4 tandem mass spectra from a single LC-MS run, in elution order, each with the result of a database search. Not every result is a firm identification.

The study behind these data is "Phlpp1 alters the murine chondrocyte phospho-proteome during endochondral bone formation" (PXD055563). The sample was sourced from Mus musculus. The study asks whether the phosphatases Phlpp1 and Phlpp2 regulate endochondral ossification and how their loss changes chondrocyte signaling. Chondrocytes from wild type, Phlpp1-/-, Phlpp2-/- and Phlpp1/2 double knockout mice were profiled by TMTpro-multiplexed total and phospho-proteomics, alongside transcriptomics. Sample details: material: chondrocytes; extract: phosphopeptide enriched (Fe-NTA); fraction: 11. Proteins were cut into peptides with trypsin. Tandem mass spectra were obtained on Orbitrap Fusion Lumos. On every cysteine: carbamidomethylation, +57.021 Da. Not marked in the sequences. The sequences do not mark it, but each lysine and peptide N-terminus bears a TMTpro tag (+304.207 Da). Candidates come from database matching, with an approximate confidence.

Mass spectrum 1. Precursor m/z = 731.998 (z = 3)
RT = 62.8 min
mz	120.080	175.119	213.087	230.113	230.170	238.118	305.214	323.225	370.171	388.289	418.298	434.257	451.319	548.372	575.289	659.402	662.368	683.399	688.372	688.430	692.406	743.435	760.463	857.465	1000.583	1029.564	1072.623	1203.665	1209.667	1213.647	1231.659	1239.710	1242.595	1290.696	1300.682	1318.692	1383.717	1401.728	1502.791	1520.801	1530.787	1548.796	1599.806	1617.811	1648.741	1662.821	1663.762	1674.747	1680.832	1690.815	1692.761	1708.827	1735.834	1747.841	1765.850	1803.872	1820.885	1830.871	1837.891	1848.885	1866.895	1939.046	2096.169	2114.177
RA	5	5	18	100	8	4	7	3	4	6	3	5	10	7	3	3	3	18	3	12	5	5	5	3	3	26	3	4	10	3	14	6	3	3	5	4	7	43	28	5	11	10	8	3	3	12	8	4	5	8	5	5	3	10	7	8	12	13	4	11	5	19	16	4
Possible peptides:
1) EGLRPGDTTSTFCGT(ph)PN (uncertain, 45%)
2) EGLRPGDTTST(ph)FCGTPN (outside chance, 35%)
3) EGLRPGDTTS(ph)TFCGTPN (outside chance, 10%)
Labelled peaks under the best match:
- y2, 230.113
- b11-H2O, 1401.728
- b7, 1029.564
- y2-NH3, 213.087
- b9, 1231.659
- b12-H2O, 1548.796
- b14-H2O, 1765.850
- cleaved tag, 305.214
- b1, 434.257
- immonium F, 120.080
- b4-NH3, 743.435
- b10-H2O, 1300.682
- b13-H2O, 1708.827
- b4, 760.463
- b15-H3PO4, 1866.895
- a9, 1203.665
- b10, 1318.692
- y4-H3PO4, 370.171
- b9-H2O, 1213.647
- a10, 1290.696

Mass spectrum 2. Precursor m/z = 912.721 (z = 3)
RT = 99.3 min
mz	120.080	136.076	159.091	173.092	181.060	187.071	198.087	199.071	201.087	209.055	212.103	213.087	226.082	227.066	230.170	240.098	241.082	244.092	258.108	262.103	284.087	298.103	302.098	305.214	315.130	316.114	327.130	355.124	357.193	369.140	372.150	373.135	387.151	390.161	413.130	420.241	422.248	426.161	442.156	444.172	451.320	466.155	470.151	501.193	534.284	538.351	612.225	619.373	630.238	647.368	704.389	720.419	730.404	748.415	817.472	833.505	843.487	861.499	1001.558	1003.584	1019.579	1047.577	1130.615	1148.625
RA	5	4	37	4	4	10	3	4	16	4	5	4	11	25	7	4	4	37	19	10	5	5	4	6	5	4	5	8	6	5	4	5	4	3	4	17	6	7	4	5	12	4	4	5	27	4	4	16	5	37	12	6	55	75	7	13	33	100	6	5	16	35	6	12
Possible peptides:
1) DNLTLWTS(ph)ENQGDEGDAGEGEN via the M+1 peak (probable, 85%)
Labelled peaks:
- b5, 861.499
- b4, 748.415
- b4-H2O, 730.404
- immonium W, 159.091
- y2-H2O, 244.092
- b3, 647.368
- b6, 1047.577
- b5-H2O, 843.487
- b2, 534.284
- internal AGE, 258.108
- b1, 420.241
- a6, 1019.579
- a3, 619.373
- a5, 833.505
- b7, 1148.625
- y2, 262.103
- internal EG, 187.071
- a4, 720.419
- b7-H2O, 1130.615
- cleaved tag, 305.214
- internal AGEG, 315.130
- internal EGE-H2O, 298.103
- internal EGDA, 373.135
- internal EGE, 316.114
- internal ENQ, 372.150
- y3-NH3, 302.098
- internal AGE-H2O, 240.098

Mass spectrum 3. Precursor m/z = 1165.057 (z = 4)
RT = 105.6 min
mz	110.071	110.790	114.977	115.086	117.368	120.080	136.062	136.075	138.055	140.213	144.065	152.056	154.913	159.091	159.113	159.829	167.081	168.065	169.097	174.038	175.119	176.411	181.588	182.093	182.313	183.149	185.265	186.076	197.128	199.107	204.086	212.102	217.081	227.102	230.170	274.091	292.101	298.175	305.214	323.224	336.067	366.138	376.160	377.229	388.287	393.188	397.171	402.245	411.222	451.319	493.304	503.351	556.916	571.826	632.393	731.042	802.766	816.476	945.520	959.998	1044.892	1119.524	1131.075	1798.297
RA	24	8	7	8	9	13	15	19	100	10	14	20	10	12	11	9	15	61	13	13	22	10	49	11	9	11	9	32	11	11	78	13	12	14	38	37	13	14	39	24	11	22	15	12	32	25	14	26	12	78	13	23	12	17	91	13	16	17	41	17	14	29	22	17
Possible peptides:
1) VVEPSETLTIVSETPTEVHPEPS(ph)PSTM(ox)DFPESSTTDVQR via the M+1 peak (outside chance, 15%)
2) VVEPSET(ph)LTIVSETPTEVHPEPSPSTM(ox)DFPESSTTDVQR via the M+1 peak (outside chance, 10%)
3) VVEPSETLTIVSET(ph)PTEVHPEPSPSTM(ox)DFPESSTTDVQR via the M+1 peak (outside chance, 5%)
4) VVEPSETLTIVSETPTEVHPEPSPS(ph)TM(ox)DFPESSTTDVQR via the M+1 peak (outside chance, 5%)
Labelled peaks under the best match:
- b3, 632.393
- b6, 945.520
- cleaved tag, 305.214
- y10, 1119.524
- y3, 402.245
- immonium H, 110.071
- b2, 503.351
- y1, 175.119
- b5, 816.476
- immonium F, 120.080

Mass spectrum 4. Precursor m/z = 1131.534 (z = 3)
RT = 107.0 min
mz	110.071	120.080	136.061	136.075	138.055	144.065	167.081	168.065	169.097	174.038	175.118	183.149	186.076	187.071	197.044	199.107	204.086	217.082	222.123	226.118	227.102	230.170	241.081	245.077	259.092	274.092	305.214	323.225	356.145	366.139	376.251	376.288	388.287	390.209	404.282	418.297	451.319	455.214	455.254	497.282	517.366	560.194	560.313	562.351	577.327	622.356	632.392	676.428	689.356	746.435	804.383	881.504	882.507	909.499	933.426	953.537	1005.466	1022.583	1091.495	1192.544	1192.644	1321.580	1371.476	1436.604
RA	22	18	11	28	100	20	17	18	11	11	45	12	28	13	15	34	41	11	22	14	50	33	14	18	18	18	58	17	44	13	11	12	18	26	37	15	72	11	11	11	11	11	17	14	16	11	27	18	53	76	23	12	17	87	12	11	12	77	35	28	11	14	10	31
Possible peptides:
1) VLDNYLTS(ph)PLPEEVDETSAEDEGISQR via the M+2 peak (favoured, 80%)
2) VLDNYLT(ph)SPLPEEVDETSAEDEGISQR via the M+2 peak (outside chance, 15%)
Labelled peaks under the best match:
- b5, 909.499
- b6, 1022.583
- b4, 746.435
- cleaved tag, 305.214
- y6, 689.356
- y1, 175.118
- internal PEE, 356.145
- b1, 404.282
- y10, 1091.495
- y13, 1436.604
- y11, 1192.544
- immonium Y, 136.075
- b3, 632.392
- y3, 390.209
- y7, 804.383
- a5 iso1, 882.507
- y5, 560.313
- y12, 1321.580
- a5, 881.504
- a1, 376.288
- y8, 933.426
- b2, 517.366
- b8-H3PO4, 1192.644
- internal PEEV, 455.214